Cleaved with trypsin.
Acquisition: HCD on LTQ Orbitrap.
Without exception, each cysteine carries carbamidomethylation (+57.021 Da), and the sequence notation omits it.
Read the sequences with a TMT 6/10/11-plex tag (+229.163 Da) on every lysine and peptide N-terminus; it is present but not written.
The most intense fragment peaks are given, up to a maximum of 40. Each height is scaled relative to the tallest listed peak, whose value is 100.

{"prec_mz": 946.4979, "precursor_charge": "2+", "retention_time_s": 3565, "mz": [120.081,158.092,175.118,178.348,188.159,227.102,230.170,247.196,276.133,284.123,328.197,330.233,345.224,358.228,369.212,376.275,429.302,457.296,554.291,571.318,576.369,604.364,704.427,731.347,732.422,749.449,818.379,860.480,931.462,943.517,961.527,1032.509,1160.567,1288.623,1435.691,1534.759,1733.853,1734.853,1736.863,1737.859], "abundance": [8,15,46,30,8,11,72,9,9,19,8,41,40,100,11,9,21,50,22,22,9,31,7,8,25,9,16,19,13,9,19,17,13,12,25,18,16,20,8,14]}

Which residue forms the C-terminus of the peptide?
The residue is arginine (R).

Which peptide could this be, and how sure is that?
QVFQQTISCPEGLR [high, 99%]

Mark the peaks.
m/z 358.228: b1
m/z 230.170: tag ion
m/z 457.296: b2
m/z 175.118: y1
m/z 330.233: a1
m/z 345.224: y3
m/z 604.364: b3
m/z 732.422: b4
m/z 1435.691: y12
m/z 554.291: y5-NH3
m/z 571.318: y5
m/z 429.302: a2
m/z 961.527: b6
m/z 860.480: b5
m/z 284.123: internal-PEG
m/z 1534.759: y13
m/z 1032.509: y9
m/z 818.379: y7
m/z 158.092: y1-NH3
m/z 931.462: y8
m/z 1160.567: y10
m/z 1288.623: y11
m/z 227.102: internal-PE
m/z 576.369: a3
m/z 276.133: internal-FQ
m/z 943.517: b6-H2O
m/z 328.197: y3-NH3
m/z 731.347: y6
m/z 120.081: immonium F
m/z 704.427: a4

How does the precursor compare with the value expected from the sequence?
Using the theoretical m/z of 946.4985, one obtains an error of -0.6 ppm.

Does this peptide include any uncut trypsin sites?
No missed cleavages.

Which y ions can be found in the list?
y1, y3, y5, y6, y7, y8, y9, y10, y11, y12 and y13.

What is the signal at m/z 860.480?
The peak at m/z 860.480 is assigned to b5, which represents the first 5 residues (QVFQQ), charge 1+.